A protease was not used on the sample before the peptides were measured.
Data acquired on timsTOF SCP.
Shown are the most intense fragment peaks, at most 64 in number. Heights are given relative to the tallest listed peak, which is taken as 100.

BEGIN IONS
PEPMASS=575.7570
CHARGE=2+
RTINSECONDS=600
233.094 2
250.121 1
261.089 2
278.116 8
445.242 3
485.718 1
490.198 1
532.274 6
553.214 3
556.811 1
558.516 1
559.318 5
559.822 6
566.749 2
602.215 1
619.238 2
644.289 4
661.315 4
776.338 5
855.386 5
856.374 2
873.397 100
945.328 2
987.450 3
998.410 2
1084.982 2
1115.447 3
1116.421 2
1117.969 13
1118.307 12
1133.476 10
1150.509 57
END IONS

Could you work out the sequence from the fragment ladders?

Precursor: m/z 575.7570; charge: 2+; neutral mass: 1149.499 Da.

Start at 19.018 (water plus a proton) and follow the y series from the C-terminus:
y 445.242: +426.224 = a gap, left open
y 532.274: +87.032 = S
y 661.315: +129.041 = E
y 776.338: +115.023 = D
y 873.397: +97.059 = P
y 987.450: +114.053 = N
Difference between MH+ and the last y ion: 163.06 = Y

The b series is read from the N-terminus and starts from a proton (1.007):
b2 278.116: +277.109 = possibly N + Y
b4 490.198: +212.082 = possibly D + P
b5 619.238: +129.040 = E

What the steps support is YNPDES<426.224>; they leave the rest open.

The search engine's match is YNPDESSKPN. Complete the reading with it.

The gap of 426.224 is SKPN, calculated 426.223.
The whole peptide comes to 1149.494 Da, against 1149.499 measured.

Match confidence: confident
Peaks accounted for: 250.121 [a2] | 261.089 [b2-17] | 278.116 [b2] | 445.242 [y4] | 485.718 [y9-17^2+] | 490.198 [b4] | 532.274 [y5] | 566.749 [precursor-18^2+] | 602.215 [b5-17] | 619.238 [b5] | 644.289 [y6-17] | 661.315 [y6] | 776.338 [y7] | 855.386 [y8-18] | 856.374 [y8-17] | 873.397 [y8] | 987.450 [y9] | 1150.509 [precursor]